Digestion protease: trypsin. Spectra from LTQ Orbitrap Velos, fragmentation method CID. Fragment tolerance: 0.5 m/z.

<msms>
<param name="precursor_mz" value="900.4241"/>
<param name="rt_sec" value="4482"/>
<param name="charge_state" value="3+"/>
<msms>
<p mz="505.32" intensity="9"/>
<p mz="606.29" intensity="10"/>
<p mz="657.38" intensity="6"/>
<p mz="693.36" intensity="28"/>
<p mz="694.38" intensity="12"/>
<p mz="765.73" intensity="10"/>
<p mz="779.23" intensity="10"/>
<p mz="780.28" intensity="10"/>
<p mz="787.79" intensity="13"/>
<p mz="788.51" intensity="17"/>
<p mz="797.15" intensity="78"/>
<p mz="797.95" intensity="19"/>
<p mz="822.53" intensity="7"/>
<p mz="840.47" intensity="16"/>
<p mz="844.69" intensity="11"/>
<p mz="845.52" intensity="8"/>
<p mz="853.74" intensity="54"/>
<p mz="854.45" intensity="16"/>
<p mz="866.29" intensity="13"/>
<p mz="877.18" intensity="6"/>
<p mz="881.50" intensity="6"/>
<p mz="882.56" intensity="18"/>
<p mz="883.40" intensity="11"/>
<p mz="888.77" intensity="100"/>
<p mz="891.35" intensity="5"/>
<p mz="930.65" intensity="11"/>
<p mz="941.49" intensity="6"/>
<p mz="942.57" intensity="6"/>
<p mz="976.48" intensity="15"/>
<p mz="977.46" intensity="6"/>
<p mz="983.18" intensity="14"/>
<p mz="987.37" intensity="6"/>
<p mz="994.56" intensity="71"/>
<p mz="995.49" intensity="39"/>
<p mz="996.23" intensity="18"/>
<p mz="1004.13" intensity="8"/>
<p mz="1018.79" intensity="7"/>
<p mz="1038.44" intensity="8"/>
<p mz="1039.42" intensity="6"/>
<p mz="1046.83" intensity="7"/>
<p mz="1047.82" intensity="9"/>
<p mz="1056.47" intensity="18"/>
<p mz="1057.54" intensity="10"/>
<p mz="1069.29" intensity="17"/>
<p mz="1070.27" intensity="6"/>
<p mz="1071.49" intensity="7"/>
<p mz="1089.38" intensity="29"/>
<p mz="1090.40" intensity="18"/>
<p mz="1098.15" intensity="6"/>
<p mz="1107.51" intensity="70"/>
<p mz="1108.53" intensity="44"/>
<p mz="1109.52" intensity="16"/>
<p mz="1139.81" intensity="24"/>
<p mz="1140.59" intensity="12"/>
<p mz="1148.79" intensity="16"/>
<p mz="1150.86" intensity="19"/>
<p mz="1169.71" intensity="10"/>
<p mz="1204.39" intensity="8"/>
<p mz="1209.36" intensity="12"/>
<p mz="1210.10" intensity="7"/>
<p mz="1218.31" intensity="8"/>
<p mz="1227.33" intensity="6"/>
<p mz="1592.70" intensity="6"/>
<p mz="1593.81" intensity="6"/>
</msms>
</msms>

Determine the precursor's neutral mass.
By the relation M = (m/z − 1.00728) × 3, M is 2698.250 Da.

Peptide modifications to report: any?
No, none to report.

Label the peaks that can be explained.
505.32 = y(4), 606.29 = y(5) +T, 693.36 = y(6) +S, 840.47 = y(7) +F, 941.49 = y(8) +T, 1056.47 = y(9) +D, 1592.70 = y(13), 797.15 = y(13)^2, 853.74 = y(14)^2 +L, 1227.33 = y(21)^2, 881.50 = b(8), 994.56 = b(9) +L, 1107.51 = b(10) +L, 765.73 = b(13)^2 +PYY, 930.65 = b(16)^2 +LDT, 1004.13 = b(17)^2 +F, 1047.82 = b(18)^2 +S, 1098.15 = b(19)^2 +T, 1148.79 = b(20)^2 +T, 1218.31 = y(21)-H2O^2, 976.48 = b(9)-H2O, 1139.81 = b(20)-H2O^2, 1038.44 = y(9)-H2O or b(18)-H2O^2, 1169.71 = y(20)^2 or y(10), 694.38 = y(6) M+1, 977.46 = b(9)-H2O M+1, 995.49 = b(9) M+1, 1057.54 = y(9) M+1, 1108.53 = b(10) M+1, 1593.81 = y(13) M+1

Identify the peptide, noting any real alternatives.
* FVDSDDTTLLPYYLDTFSTTEQK - 99%